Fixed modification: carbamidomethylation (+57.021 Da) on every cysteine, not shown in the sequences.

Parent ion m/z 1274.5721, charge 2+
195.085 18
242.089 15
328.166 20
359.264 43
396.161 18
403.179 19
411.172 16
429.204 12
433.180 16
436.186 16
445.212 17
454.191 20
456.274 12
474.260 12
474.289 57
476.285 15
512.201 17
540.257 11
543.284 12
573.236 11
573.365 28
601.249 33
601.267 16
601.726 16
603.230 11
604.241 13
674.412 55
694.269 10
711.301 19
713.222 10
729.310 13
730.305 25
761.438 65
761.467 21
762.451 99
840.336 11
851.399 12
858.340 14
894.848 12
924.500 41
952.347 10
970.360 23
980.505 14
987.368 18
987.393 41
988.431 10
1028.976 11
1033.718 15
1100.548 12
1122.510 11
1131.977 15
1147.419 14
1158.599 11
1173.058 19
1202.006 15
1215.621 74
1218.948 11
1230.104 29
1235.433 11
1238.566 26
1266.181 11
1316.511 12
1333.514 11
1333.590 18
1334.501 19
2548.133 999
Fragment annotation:
| m/z | ion |
|---|---|
| 359.264 | y3 |
| 403.179 | int. STVD |
| 454.191 | b5-H2O |
| 456.274 | y4-H2O |
| 474.289 | y4 |
| 573.365 | y5 |
| 601.249 | b6 |
| 674.412 | y6 |
| 711.301 | b7-H2O |
| 729.310 | b7 |
| 761.438 | y7 |
| 840.336 | b8-H2O |
| 858.340 | b8 |
| 924.500 | y8 |
| 970.360 | b9-NH3 |
| 987.393 | b9 |
| 1147.419 | b10 |
| 1158.599 | y10 |
| 1215.621 | y11 |
| 1316.511 | b12-NH3 |
| 1333.514 | b12 |
| 2548.133 | precursor |
Call: SGPTEEQEECSVGAYYSTVDVIK [confident, 99%]
Chemical formula: C108H166N26O43S
Explained intensity: 68%
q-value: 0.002
Precursor neutral mass: 2547.130 Da
Order not fixed by the main ion series: S1-E6, S11-V12, A14-Y15, V21-K23

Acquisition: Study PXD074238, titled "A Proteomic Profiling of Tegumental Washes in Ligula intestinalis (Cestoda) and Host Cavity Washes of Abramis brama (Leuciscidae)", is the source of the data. Conditions of this sample: extract: PBS wash with protease inhibitors. Protein digestion was performed with trypsin. Acquisition instrument: timsTOF Pro.